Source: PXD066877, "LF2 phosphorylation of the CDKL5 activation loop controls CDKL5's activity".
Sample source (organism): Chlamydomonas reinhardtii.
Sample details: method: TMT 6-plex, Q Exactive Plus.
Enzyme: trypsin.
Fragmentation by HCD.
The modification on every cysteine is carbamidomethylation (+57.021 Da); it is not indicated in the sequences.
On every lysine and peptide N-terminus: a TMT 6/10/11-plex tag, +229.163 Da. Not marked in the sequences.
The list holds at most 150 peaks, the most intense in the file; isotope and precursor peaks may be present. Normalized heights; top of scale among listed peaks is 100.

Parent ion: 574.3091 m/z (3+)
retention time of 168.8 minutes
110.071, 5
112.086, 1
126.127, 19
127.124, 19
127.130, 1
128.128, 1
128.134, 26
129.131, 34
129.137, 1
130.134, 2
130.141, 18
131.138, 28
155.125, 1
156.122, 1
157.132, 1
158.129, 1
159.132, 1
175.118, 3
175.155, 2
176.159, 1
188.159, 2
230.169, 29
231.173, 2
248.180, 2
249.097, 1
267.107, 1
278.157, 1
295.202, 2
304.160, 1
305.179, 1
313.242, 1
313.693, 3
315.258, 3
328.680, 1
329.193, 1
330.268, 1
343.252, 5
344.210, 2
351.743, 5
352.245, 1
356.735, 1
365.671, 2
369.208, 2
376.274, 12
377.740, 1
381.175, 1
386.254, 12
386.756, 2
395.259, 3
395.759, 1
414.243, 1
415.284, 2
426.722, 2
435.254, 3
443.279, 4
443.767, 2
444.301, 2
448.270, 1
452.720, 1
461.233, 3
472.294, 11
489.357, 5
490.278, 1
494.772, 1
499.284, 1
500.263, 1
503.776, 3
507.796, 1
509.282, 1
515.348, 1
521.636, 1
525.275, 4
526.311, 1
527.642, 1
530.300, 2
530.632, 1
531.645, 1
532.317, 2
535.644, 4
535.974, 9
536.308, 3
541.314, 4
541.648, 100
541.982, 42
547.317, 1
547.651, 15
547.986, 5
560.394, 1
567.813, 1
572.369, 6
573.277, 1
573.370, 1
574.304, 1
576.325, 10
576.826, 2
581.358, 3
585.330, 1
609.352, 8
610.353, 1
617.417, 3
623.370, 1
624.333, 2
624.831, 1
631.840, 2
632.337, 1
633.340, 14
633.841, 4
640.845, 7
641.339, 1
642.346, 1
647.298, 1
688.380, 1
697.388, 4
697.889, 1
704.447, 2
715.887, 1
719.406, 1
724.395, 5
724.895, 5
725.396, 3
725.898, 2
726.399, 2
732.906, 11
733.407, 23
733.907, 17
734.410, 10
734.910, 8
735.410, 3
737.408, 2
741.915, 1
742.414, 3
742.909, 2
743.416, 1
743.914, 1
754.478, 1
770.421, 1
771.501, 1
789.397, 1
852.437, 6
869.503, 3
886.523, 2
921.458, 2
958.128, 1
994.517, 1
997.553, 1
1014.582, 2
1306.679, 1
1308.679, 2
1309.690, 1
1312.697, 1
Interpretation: LEHQDS[Phospho]LGRK [high]
Mods: phosphorylation on S6
Mass error: -1.2 ppm
Share of listed intensity explained: 63%
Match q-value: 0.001
Taxon: Chlamydomonas reinhardtii
Precursor neutral mass: 1719.905 Da
Residues whose order the peaks leave open: G8-R9
Fragment matches: [(110.07, "Imm-H"), (112.09, "Imm-R-NH3"), (126.13, "reporter"), (127.12, "reporter"), (127.13, "reporter"), (128.13, "reporter"), (128.13, "reporter"), (129.13, "reporter"), (129.14, "reporter"), (130.13, "reporter"), (130.14, "reporter"), (131.14, "reporter"), (230.17, "tag ion"), (231.17, "tag ion iso1"), (249.10, "int(EH-H2O)"), (267.11, "int(EH)"), (295.20, "y(3)++"), (305.18, "b(3)++"), (315.26, "a(1)"), (343.25, "b(1)"), (351.74, "y(4)++"), (352.25, "y(4)++ iso1"), (369.21, "b(4)++"), (376.27, "y(1)"), (386.25, "y(5)-H3PO4++"), (386.76, "y(5)-H3PO4++ iso1"), (426.72, "b(5)++"), (443.77, "y(6)-H3PO4++"), (444.30, "a(2)"), (461.23, "b(6)-H3PO4++"), (472.29, "b(2)"), (507.80, "y(7)-H3PO4++"), (515.35, "y(2)-NH3"), (541.65, "p-H3PO4+++"), (541.98, "p-H3PO4+++ iso1"), (572.37, "y(3)-NH3"), (573.37, "y(3)-NH3 iso1"), (574.30, "p+++"), (576.33, "y(8)-H3PO4++"), (576.83, "y(8)-H3PO4++ iso1"), (581.36, "a(3)"), (609.35, "b(3)"), (610.35, "b(3) iso1"), (624.33, "b(9)-H3PO4++"), (624.83, "b(9)-H3PO4++ iso1"), (640.85, "y(9)-H3PO4++"), (719.41, "b(4)-H2O"), (737.41, "b(4)"), (771.50, "y(5)-H3PO4"), (852.44, "b(5)"), (886.52, "y(6)-H3PO4"), (921.46, "b(6)-H3PO4"), (1014.58, "y(7)-H3PO4")]